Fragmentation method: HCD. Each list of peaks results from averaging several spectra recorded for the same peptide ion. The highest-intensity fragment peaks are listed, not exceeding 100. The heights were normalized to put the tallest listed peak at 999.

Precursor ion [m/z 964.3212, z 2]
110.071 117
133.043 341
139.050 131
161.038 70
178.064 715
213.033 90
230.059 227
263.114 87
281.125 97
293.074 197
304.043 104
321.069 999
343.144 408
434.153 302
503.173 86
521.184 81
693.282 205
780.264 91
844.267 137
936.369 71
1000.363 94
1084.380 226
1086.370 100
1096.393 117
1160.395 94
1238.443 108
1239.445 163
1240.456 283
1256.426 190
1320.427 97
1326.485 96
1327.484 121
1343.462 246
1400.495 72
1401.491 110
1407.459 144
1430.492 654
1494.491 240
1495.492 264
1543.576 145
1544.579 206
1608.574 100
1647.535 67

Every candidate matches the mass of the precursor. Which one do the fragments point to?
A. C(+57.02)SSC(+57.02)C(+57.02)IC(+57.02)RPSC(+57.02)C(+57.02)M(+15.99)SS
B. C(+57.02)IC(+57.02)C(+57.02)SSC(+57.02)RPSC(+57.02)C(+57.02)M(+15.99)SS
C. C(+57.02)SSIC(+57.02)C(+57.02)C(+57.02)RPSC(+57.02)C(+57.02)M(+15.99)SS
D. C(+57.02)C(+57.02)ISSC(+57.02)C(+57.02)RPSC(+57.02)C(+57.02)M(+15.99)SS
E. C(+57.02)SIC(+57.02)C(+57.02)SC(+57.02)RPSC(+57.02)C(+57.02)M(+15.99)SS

D
The number of matched b and y ions is 4 for A, 6 for B, 5 for C, 10 for D and 6 for E.

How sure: 99%
Interpreted peaks: 844.27 (y7); 1000.36 (y8); 1160.40 (y9); 1320.43 (y10); 1407.46 (y11); 1494.49 (y12); 321.07 (b2); 434.15 (b3); 521.18 (b4); 1084.38 (b8); 780.26 (y7-64); 936.37 (y8-64); 1096.39 (y9-64); 1256.43 (y10-64); 1343.46 (y11-64); 1430.49 (y12-64); 1543.58 (y13-64); 503.17 (b4-18); 133.04 (a1); 293.07 (a2); 1495.49 (y12 iso1); 1544.58 (y13-64 iso1)